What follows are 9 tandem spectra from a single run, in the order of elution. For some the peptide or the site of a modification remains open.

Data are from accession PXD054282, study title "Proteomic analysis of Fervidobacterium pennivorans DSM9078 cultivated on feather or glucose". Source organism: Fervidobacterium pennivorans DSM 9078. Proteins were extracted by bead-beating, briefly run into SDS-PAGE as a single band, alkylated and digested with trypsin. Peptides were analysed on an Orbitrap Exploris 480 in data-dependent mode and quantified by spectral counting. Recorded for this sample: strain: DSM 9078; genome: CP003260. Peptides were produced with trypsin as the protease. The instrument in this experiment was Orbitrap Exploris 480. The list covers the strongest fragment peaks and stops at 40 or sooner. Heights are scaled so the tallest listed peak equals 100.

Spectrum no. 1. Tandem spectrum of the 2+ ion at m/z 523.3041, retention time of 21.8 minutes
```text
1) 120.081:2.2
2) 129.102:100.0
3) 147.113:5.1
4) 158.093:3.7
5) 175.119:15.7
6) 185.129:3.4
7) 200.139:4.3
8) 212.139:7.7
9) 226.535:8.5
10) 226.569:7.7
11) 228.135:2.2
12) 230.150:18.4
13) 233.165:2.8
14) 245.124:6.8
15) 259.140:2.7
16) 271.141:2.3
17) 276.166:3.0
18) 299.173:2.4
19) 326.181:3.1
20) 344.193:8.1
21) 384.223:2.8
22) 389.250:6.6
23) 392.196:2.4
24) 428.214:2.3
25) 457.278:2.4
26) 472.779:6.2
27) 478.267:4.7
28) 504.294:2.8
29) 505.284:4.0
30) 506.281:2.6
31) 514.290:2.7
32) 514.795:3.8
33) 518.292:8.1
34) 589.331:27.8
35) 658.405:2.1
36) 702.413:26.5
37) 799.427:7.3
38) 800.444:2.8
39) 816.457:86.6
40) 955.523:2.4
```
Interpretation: TKNLAEITR
Est. probability: 99%
Chemical formula: C44H80N14O15 | Mass error: +0.8 ppm | Share of listed intensity explained: 60%
Interpreted peaks:
- y7, 816.46
- y5, 589.33
- y6, 702.41
- b2, 230.15
- y1, 175.12
- b3, 344.19
- y4, 518.29
- b2-H2O, 212.14
- y7-NH3, 799.43
- y3, 389.25
- y8²⁺, 472.78
- internal NL-CO, 200.14
- p-NH3²⁺, 514.80
- y1-NH3, 158.09
- internal LA, 185.13
- b3-H2O, 326.18
- y2, 276.17
- y2-NH3, 259.14
- internal NLA, 299.17
- b4, 457.28
- internal NLAE, 428.21
- internal NL, 228.14

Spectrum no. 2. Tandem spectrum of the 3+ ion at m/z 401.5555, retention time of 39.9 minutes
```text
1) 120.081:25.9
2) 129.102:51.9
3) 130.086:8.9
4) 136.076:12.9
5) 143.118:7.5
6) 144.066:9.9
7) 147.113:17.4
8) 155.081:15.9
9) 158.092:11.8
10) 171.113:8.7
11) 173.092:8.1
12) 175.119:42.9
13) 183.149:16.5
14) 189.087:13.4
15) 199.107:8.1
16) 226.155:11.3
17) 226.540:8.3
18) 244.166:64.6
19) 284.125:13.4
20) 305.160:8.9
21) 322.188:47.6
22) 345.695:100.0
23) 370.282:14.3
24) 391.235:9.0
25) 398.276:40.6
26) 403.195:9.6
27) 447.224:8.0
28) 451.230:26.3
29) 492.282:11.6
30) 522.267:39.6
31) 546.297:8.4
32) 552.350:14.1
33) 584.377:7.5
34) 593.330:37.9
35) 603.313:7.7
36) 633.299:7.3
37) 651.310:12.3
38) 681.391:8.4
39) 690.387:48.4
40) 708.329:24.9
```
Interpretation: KLGVPGEAEFR
Est. probability: 99%
Chemical formula: C54H87N15O16 | Mass error: -0.7 ppm | Share of listed intensity explained: 41%
Interpreted peaks:
- y2, 322.19
- y1, 175.12
- b4, 398.28
- y4, 522.27
- y3, 451.23
- imm(F), 120.08
- y6, 708.33
- a4, 370.28
- b6, 552.35
- internal PGE, 284.13
- y5, 651.31
- y1-NH3, 158.09
- y7²⁺, 403.20
- y2-NH3, 305.16
- b7, 681.39
- y5-H2O, 633.30

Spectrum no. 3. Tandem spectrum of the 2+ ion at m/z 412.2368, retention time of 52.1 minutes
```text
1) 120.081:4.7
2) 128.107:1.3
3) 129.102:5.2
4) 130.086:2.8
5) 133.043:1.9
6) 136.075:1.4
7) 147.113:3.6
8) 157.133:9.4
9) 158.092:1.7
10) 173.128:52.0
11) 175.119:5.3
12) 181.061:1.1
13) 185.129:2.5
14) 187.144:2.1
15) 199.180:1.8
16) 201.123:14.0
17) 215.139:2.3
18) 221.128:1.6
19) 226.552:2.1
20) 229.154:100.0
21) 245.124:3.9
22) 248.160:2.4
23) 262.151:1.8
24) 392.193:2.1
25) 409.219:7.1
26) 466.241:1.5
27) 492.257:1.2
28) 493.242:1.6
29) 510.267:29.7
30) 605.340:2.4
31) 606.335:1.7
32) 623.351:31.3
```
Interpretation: SLITFSR
Est. probability: 99%
Chemical formula: C37H62N10O11 | Mass error: -1.1 ppm | Share of listed intensity explained: 54%
Interpreted peaks:
- a2, 173.13
- y5, 623.35
- y4, 510.27
- b2, 201.12
- y3, 409.22
- y1, 175.12
- imm(F), 120.08
- y2-NH3, 245.12
- y5-H2O, 605.34
- internal IT, 215.14
- y3-NH3, 392.19
- internal IT-CO, 187.14
- y2, 262.15
- y1-NH3, 158.09
- y4-NH3, 493.24
- y4-H2O, 492.26

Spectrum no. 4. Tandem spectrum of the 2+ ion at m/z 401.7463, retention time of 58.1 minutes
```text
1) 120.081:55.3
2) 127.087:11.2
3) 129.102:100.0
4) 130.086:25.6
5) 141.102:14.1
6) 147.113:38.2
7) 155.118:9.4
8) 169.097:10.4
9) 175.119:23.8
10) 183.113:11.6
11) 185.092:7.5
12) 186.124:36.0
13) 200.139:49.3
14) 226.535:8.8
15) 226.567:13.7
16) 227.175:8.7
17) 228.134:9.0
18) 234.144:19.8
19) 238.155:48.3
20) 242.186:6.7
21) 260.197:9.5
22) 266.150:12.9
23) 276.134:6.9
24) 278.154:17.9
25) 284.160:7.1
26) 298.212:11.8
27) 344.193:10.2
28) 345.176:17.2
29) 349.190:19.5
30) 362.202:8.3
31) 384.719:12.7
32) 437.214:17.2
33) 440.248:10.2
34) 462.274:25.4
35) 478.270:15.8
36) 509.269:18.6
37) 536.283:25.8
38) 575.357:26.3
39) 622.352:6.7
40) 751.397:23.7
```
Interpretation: NLLLAMK
Est. probability: 99%
Chemical formula: C36H67N9O9S | Mass error: -0.2 ppm | Share of listed intensity explained: 40%
Interpreted peaks:
- y1-H2O, 129.10
- a2, 200.14
- y1, 147.11
- y5, 575.36
- y1-NH3, 130.09
- y4, 462.27
- y3, 349.19
- y2, 278.15
- internal LLA, 298.21
- b2, 228.13
Another precursor seems to contribute: NVLKELFQSK, charge 3, m/z 402.57; its peaks: y2 234.14, y3 362.20, y4 509.27, y5 622.35, y6 751.40

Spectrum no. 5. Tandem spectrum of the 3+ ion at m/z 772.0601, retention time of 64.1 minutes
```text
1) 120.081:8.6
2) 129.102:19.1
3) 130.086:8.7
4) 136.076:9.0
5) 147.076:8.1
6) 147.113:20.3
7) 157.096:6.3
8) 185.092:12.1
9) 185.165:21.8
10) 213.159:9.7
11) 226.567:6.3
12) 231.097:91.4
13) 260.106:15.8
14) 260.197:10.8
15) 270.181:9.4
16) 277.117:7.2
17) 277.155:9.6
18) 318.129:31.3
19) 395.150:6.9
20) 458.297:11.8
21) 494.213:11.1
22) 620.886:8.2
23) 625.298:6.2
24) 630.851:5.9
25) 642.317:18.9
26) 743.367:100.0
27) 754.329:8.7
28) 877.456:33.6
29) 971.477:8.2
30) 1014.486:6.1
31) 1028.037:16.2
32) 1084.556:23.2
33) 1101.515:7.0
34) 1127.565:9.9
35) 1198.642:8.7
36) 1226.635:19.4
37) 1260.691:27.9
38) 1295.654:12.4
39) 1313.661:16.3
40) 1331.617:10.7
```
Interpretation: VC[Carbamidomethyl]TSLPC[Carbamidomethyl]HVPGGREIVEYLK
Est. probability: 90%
Chemical formula: C101H164N28O30S2 | Mass error: -1.1 ppm | Share of listed intensity explained: 26%
Interpreted peaks:
- y15²⁺, 877.46
- y11, 1260.69
- y1, 147.11
- y1-H2O, 129.10
- y18²⁺, 1028.04
- b2, 260.11
- y2, 260.20
- imm(Y), 136.08
- y1-NH3, 130.09
- internal PC[Carbamidomethyl]H, 395.15
- y11²⁺, 630.85

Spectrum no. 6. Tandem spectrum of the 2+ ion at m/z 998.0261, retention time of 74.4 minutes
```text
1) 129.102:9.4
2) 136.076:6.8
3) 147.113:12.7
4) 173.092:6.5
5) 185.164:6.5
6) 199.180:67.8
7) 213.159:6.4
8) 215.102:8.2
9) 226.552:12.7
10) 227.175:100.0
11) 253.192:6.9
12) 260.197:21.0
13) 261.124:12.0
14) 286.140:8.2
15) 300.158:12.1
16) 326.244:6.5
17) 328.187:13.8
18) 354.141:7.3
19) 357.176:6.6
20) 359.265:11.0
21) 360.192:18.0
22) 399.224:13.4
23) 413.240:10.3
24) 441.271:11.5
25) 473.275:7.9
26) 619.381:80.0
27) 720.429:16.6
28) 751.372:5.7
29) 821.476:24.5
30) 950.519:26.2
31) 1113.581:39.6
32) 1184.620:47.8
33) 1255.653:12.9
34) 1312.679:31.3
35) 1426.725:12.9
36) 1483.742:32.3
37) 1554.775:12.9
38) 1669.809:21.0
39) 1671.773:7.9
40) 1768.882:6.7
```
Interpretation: ILVDAGNGAAYETTPYVLK
Est. probability: 99%
Chemical formula: C91H143N21O29 | Mass error: +0.8 ppm | Share of listed intensity explained: 90%
Interpreted peaks:
- b2, 227.18
- y5, 619.38
- a2, 199.18
- y10, 1184.62
- y9, 1113.58
- y14, 1483.74
- y12, 1312.68
- y8, 950.52
- y7, 821.48
- y2, 260.20
- y16, 1669.81
- internal PYV, 360.19
- y6, 720.43
- internal LVD, 328.19
- internal LVDA, 399.22
- y13, 1426.73
- y11, 1255.65
- y15, 1554.78
- y1, 147.11
- internal PY, 261.12
- b4, 441.27
- y3, 359.27
- y1-H2O, 129.10
- internal VD, 215.10
- internal VDA, 286.14
- internal PYVL, 473.28
- imm(Y), 136.08
- y17, 1768.88
- b3, 326.24
- internal LV-CO, 185.16
- internal LV, 213.16

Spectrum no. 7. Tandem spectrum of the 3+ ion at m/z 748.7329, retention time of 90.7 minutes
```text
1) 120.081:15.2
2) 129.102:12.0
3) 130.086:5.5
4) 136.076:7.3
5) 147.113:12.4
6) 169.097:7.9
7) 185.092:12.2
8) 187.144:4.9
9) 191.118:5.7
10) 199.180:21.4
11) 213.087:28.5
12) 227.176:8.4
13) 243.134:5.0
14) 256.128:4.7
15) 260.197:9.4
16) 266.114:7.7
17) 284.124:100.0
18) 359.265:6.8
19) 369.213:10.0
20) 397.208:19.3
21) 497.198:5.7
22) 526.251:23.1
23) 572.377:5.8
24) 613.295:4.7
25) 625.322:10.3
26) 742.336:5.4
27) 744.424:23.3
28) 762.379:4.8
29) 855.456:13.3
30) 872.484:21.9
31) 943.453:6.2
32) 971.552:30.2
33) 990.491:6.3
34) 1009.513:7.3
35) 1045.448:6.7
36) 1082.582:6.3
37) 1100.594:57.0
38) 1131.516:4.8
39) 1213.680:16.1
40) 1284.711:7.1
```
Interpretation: LILDGVFNHLSSENPWFKK
Est. probability: 60%
Interpreted peaks:
- b8, 872.48
- a2, 199.18
- imm(F), 120.08
- b8-NH3, 855.46
- y1, 147.11
- y1-H2O, 129.10
- b2, 227.18
- y17²⁺, 1009.51
- y1-NH3, 130.09

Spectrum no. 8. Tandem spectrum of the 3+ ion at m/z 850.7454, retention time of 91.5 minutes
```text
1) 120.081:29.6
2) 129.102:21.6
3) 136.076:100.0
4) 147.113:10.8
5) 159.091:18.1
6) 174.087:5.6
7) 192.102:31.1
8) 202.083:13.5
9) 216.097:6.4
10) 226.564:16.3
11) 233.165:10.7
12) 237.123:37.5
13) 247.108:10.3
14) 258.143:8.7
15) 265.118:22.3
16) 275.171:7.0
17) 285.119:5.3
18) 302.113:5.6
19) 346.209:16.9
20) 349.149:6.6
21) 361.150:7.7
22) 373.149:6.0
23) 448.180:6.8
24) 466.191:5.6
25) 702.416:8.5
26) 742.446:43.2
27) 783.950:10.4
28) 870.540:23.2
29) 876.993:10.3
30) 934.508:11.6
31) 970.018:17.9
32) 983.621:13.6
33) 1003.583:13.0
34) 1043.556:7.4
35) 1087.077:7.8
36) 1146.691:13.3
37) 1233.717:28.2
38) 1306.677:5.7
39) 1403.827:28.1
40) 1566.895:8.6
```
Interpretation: IFNGSWNDFYSSEPFIEEIKK
Est. probability: 60%
Interpreted peaks:
- imm(Y), 136.08
- y6-NH3, 742.45
- imm(F), 120.08
- y1-H2O, 129.10
- imm(W), 159.09
- y8, 1003.58
- y1, 147.11
- a2, 233.17
- y11, 1306.68

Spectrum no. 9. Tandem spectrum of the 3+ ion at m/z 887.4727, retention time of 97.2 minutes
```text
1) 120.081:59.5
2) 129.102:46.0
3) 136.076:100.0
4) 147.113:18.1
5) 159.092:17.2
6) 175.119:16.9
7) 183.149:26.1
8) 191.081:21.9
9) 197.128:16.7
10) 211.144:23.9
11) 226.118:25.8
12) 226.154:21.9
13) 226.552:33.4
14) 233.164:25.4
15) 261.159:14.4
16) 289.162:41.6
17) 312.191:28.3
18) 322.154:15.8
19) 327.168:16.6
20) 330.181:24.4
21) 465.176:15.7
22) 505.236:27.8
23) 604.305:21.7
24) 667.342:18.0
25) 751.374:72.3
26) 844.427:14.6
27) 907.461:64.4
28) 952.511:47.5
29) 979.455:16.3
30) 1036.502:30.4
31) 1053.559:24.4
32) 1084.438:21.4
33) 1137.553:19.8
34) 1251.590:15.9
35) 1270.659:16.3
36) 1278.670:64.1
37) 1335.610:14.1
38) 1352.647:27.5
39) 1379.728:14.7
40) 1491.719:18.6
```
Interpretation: QINPDVVAAYPITPQTPVVEYFAK
Est. probability: 90%
Chemical formula: C125H190N28O36 | Mass error: +2.4 ppm | Share of listed intensity explained: 38%
Interpreted peaks:
- imm(Y), 136.08
- y11, 1278.67
- imm(F), 120.08
- y8, 952.51
- y1-H2O, 129.10
- internal PIT, 312.19
- y9, 1053.56
- y1, 147.11
- b6, 667.34
- internal TPQ, 327.17
- y12, 1379.73
Another precursor seems to contribute: YWDYDQNVLITNTEGVFVTDNR, charge 3, m/z 888.09; its peaks: y1 175.12, y2 289.16, b3 465.18, y4 505.24, y5 604.31, y6 751.37, y8 907.46, y9 1036.50, b8 1084.44, y10 1137.55, y11 1251.59, y12 1352.65